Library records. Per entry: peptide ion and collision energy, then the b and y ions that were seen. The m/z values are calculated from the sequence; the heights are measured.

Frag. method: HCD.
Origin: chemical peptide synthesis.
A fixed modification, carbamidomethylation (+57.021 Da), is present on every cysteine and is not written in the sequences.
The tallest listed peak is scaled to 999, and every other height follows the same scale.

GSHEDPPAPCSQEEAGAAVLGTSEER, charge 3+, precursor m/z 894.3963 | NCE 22
175.119 / 30 "y1"
304.162 / 30 "y2"
411.162 / 20 "b4"
433.204 / 50 "y3"
445.733 / 10 "y8^2+"
520.236 / 110 "y4"
524.711 / 10 "b10^2+"
526.189 / 240 "b5"
545.280 / 10 "y11^2+"
580.799 / 20 "y12^2+"
621.284 / 150 "y5"
623.242 / 30 "b6"
632.257 / 40 "b12^2+"
645.320 / 10 "y13^2+"
678.305 / 889 "y6"
696.778 / 90 "b13^2+"
761.299 / 170 "b14^2+"
773.871 / 10 "y15^2+"
791.389 / 639 "y7"
796.818 / 330 "b15^2+"
825.328 / 120 "b16^2+"
860.847 / 400 "b17^2+"
888.385 / 230 "b9"
890.458 / 320 "y8"
896.366 / 539 "b18^2+"
945.929 / 999 "y18^2+"
961.495 / 300 "y9"
981.447 / 10 "y19^2+"
1002.442 / 559 "b20^2+"
1030.953 / 110 "b21^2+"
1032.532 / 80 "y10"
1048.415 / 20 "b10"
1078.500 / 160 "y21^2+"
1081.476 / 50 "b22^2+"
1089.553 / 260 "y11"
1124.992 / 10 "b23^2+"
1135.447 / 10 "b11"
1160.591 / 120 "y12"
1189.514 / 10 "b24^2+"
1263.506 / 10 "b12"
1289.633 / 50 "y13"
1418.676 / 30 "y14"
1592.628 / 10 "b15"

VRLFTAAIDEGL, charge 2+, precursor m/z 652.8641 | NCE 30
132.102 / 457 "y1"
189.123 / 657 "y2"
256.177 / 43 "b2"
318.166 / 86 "y3"
344.711 / 43 "b6^2+"
380.229 / 114 "b7^2+"
433.193 / 114 "y4"
436.771 / 43 "b8^2+"
494.285 / 57 "b9^2+"
516.329 / 86 "b4"
546.277 / 57 "y5"
587.317 / 43 "b11^2+"
617.377 / 100 "b5"
688.414 / 314 "b6"
759.451 / 999 "b7"
872.535 / 657 "b8"
987.562 / 685 "b9"
1116.605 / 342 "b10"
1173.626 / 200 "b11"

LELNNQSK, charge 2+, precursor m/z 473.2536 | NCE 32
147.113 / 120 "y1"
234.145 / 60 "y2"
243.134 / 549 "b2"
352.190 / 40 "y6^2+"
362.203 / 50 "y3"
476.246 / 130 "y4"
590.289 / 320 "y5"
703.373 / 999 "y6"
799.394 / 20 "b7"
832.416 / 360 "y7"

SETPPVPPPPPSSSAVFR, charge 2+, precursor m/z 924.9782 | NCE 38
175.119 / 90 "y1"
217.082 / 80 "b2"
318.130 / 20 "b3"
415.182 / 10 "b4"
474.251 / 420 "y9^2+"
492.293 / 10 "y4"
512.235 / 60 "b5"
522.777 / 370 "y10^2+"
571.304 / 300 "y11^2+"
579.325 / 10 "y5"
611.304 / 70 "b6"
619.830 / 240 "y12^2+"
666.357 / 20 "y6"
753.389 / 40 "y7"
766.417 / 80 "y15^2+"
850.442 / 190 "y8"
947.495 / 230 "y9"
1044.547 / 430 "y10"
1141.600 / 290 "y11"
1238.653 / 999 "y12"
1337.721 / 40 "y13"
1434.774 / 50 "y14"

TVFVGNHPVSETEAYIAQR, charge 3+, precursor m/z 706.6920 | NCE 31
175.119 / 183 "y1"
201.123 / 784 "b2"
303.178 / 97 "y2"
325.685 / 21 "y5^2+"
348.192 / 204 "b3"
374.215 / 301 "y3"
487.299 / 279 "y4"
650.362 / 333 "y5"
682.346 / 75 "y12^2+"
699.338 / 43 "b13^2+"
721.399 / 365 "y6"
750.876 / 129 "y13^2+"
755.383 / 32 "b7"
807.897 / 32 "y14^2+"
836.408 / 279 "y15^2+"
850.442 / 183 "y7"
872.931 / 21 "b16^2+"
885.942 / 236 "y16^2+"
951.489 / 333 "y8"
959.476 / 999 "y17^2+"
1038.537 / 32 "b10"
1080.532 / 86 "y9"
1167.579 / 204 "b11"
1266.632 / 43 "y11"
1363.685 / 752 "y12"
1397.670 / 21 "b13"
1468.707 / 32 "b14"

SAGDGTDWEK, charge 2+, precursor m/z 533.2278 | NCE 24
147.113 / 40 "y1"
159.076 / 529 "b2"
216.098 / 90 "b3"
276.155 / 30 "y2"
331.125 / 90 "b4"
454.193 / 40 "y8^2+"
462.235 / 40 "y3"
489.712 / 80 "y9^2+"
577.262 / 60 "y4"
604.221 / 10 "b7"
678.309 / 50 "y5"
735.331 / 250 "y6"
850.358 / 120 "y7"
907.379 / 999 "y8"
978.416 / 30 "y9"

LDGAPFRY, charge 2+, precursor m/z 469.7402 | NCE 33
182.081 / 40 "y1"
229.118 / 260 "b2"
286.140 / 380 "b3"
291.655 / 110 "y4^2+"
338.182 / 30 "y2"
357.177 / 20 "b4"
485.251 / 60 "y3"
582.303 / 999 "y4"
653.341 / 60 "y5"
710.362 / 839 "y6"
825.389 / 500 "y7"

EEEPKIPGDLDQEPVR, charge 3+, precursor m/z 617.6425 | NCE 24
175.119 / 130 "y1"
186.124 / 70 "y3^2+"
259.092 / 190 "b2"
274.187 / 30 "y2"
314.674 / 140 "y5^2+"
371.240 / 999 "y3"
372.188 / 150 "y6^2+"
388.135 / 90 "b3"
428.730 / 130 "y7^2+"
500.283 / 629 "y4"
554.780 / 150 "b10^2+"
563.280 / 509 "y10^2+"
619.822 / 40 "y11^2+"
628.341 / 769 "y5"
676.322 / 50 "b12^2+"
683.870 / 50 "y12^2+"
726.367 / 310 "b6"
732.396 / 549 "y13^2+"
740.844 / 40 "b13^2+"
743.368 / 989 "y6"
796.918 / 180 "y14^2+"
856.452 / 110 "y7"
861.439 / 40 "y15^2+"
880.441 / 20 "b8"
971.479 / 40 "y8"
995.468 / 190 "b9"
1028.501 / 70 "y9"
1108.552 / 50 "b10"
1125.553 / 180 "y10"
1223.579 / 60 "b11"

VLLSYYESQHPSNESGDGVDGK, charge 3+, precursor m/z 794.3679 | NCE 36
147.113 / 160 "y1"
204.134 / 599 "y2"
213.160 / 999 "b2"
319.161 / 410 "y3"
326.244 / 70 "b3"
413.276 / 30 "b4"
418.230 / 50 "y4"
475.251 / 370 "y5"
581.255 / 60 "y12^2+"
590.278 / 60 "y6"
647.299 / 120 "y7"
649.784 / 60 "y13^2+"
734.332 / 170 "y8"
757.329 / 60 "y15^2+"
821.851 / 20 "y16^2+"
863.374 / 40 "y9"
903.382 / 80 "y17^2+"
977.417 / 40 "y10"
984.914 / 50 "y18^2+"
1028.430 / 70 "y19^2+"
1064.449 / 100 "y11"
1084.972 / 20 "y20^2+"
1161.502 / 599 "y12"
1298.561 / 80 "y13"
1513.651 / 30 "y15"

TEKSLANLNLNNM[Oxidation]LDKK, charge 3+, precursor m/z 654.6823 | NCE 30
147.113 / 350 "y1"
231.098 / 430 "b2"
275.208 / 500 "y2"
390.235 / 100 "y3"
439.724 / 100 "y7^2+"
496.266 / 190 "y8^2+"
503.319 / 100 "y4"
553.287 / 320 "y9^2+"
609.829 / 180 "y10^2+"
744.389 / 370 "b7"
764.397 / 280 "y6"
857.473 / 350 "b8"
866.475 / 999 "y15^2+"
878.440 / 619 "y7"
971.516 / 170 "b9"
991.524 / 240 "y8"
1105.567 / 330 "y9"
1218.651 / 100 "y10"